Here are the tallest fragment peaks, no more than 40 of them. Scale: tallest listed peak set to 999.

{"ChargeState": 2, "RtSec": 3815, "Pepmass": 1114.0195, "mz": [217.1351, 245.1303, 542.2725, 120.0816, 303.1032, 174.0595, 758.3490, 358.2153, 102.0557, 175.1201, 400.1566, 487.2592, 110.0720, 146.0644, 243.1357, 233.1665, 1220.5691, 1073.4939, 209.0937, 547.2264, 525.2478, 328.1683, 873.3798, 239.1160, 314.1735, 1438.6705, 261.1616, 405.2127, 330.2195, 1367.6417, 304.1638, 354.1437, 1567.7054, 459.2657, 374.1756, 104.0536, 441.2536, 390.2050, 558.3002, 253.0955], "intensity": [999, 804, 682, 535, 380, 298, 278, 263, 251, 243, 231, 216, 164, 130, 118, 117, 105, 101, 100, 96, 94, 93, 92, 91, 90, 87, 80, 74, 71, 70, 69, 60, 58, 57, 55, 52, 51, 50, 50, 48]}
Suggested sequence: [+42.0106]-MEPFLEAFFSIDTDHTER, near certain
Precursor error: +13.7 ppm
Bonds covered: 15 of 17
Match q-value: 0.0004
Source protein: Tegument antigen (CLF_103886, G7YAJ7)
Location: 1-18
Protein's organism: Clonorchis sinensis
Peak annotations: {"175.12": "y1", "304.16": "y2", "405.21": "y3", "542.27": "y4", "758.35": "y6", "873.38": "y7", "1073.49": "y9", "1220.57": "y10", "1367.64": "y11", "1438.67": "y12", "1567.71": "y13", "174.06": "b1", "303.10": "b2", "400.16": "b3", "547.23": "b4", "525.25": "y4-NH3", "146.06": "a1", "217.14": "internal PF-CO", "233.17": "internal FL-CO", "239.12": "internal HT", "243.14": "internal LE", "245.13": "internal PF", "253.10": "internal DH", "261.16": "internal FL", "314.17": "internal LEA", "354.14": "internal TDH", "358.22": "internal PFL", "374.18": "internal EPF", "390.21": "internal FLE", "487.26": "internal EPFL", "558.30": "internal PFLEA", "102.06": "E immonium", "104.05": "M immonium", "110.07": "H immonium", "120.08": "F immonium"}

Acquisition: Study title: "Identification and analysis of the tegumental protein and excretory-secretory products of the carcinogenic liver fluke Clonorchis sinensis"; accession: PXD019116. Organisms in this study: Rattus norvegicus and Clonorchis sinensis. Experimental condition: time: adult stage. The proteins were cleaved with trypsin. Source instrument: LTQ Orbitrap Elite.